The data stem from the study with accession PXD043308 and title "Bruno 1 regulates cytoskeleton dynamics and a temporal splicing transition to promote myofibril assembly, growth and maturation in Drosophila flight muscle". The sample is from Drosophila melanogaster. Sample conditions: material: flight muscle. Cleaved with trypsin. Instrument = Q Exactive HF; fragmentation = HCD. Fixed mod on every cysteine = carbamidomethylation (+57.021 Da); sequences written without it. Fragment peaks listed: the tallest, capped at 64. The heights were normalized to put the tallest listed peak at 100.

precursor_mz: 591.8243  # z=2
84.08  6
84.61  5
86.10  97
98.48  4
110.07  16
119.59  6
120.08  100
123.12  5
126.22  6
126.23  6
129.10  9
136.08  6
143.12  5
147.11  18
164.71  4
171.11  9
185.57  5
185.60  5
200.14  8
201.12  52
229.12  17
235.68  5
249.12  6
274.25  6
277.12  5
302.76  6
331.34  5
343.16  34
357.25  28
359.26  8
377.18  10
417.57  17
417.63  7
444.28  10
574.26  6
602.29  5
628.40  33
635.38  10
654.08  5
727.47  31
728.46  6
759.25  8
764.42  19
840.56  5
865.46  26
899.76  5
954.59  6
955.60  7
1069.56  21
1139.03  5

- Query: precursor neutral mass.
  Subtract 1.00728 from the m/z and multiply the result by 2: 1181.634 Da.

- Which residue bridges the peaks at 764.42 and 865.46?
  The interval measures 101.04 and matches threonine (T), residue mass 101.05.

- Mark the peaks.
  {"immonium F": 120.08, "immonium L/I": 86.10, "y7": 865.46, "y9": 1069.56, "y6": 764.42, "y1": 147.11, "y5": 635.38, "b2": 171.11, "y1-H2O": 129.10, "y3": 359.26, "immonium K-NH3": 84.08, "internal FT": 249.12, "internal EF": 277.12, "a2": 143.12}

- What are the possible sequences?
  LGFTEFELVK - 0.99
Probably mixed in: DINLVAISPLK, 2+, precursor 591.86. Ions: b2 229.12, b3 343.16, y3 357.25, y4 444.28, y6 628.40, y7 727.47, y8 840.56, y9 954.59